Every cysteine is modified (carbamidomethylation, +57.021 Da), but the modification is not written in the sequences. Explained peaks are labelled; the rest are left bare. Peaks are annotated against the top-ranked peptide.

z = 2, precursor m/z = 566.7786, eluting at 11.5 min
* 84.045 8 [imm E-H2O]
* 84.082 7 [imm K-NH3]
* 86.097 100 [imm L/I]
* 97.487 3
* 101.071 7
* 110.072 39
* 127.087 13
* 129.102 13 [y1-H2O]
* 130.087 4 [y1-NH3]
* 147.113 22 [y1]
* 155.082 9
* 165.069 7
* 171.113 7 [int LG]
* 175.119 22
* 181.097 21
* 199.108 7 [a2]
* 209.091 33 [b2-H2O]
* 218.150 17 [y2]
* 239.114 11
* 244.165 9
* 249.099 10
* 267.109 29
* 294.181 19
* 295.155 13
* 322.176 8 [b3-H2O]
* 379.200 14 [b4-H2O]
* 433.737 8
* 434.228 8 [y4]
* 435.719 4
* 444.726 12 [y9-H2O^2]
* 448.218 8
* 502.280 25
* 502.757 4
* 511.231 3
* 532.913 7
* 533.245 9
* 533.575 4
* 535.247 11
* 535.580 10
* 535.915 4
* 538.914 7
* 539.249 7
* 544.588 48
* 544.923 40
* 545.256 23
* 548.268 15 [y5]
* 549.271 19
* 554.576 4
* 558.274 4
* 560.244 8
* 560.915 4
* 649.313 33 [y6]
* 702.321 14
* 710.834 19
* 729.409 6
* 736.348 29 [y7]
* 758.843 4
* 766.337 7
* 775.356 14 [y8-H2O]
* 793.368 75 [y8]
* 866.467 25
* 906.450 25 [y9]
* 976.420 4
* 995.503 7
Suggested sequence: EPLGSTNSEAK, 99%
Modified residues: none | Precursor mass error: +1.6 ppm | Explained intensity: 45% | Source protein: PR domain zinc finger protein 2 (PRDM2, Q13029) | Residues: 627-637

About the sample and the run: The sample analysed here came from Homo sapiens. Recorded for this sample: strain: U2OS; treatment: hydroxyurea; time: 2 h; extract: His10-SUMO-2 conjugate purification (denaturing). The sample was digested using trypsin. Method used for fragmentation: HCD.